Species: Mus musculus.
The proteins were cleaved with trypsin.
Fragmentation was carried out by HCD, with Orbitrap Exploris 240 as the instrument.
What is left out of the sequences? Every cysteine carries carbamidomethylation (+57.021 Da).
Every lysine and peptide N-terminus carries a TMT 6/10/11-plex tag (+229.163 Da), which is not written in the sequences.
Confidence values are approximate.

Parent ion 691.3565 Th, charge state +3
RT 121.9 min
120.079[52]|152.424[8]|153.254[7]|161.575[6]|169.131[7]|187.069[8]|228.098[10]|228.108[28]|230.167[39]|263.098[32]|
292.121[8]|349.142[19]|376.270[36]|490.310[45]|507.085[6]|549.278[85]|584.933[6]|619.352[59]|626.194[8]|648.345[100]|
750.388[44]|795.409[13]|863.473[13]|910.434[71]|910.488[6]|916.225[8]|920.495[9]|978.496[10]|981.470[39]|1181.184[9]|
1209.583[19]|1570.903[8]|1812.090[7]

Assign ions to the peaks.
376.270 = y1 +K, 490.310 = y2 +N, 619.352 = y3 +E, 750.388 = y4 +M, 863.473 = y5 +L, 978.496 = y6 +D, 549.278 = b3 +GFD, 648.345 = b4 +V, 795.409 = b5 +F, 910.434 = b6 +N(deam), 981.470 = b7 +A, 1209.583 = b9 +LD, 187.069 = int(N(deam)A), 263.098 = int(FD), 120.079 = imm. F, 230.167 = tag ion

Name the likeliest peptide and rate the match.
GFDVFN(deam)ALDLMENK [very strong, 99%]

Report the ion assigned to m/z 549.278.
m/z 549.278 = b3; the first 3 residues (GFD), charge 1+.

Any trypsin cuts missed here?
The peptide contains none.

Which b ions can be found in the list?
b3, b4, b5, b6, b7 and b9.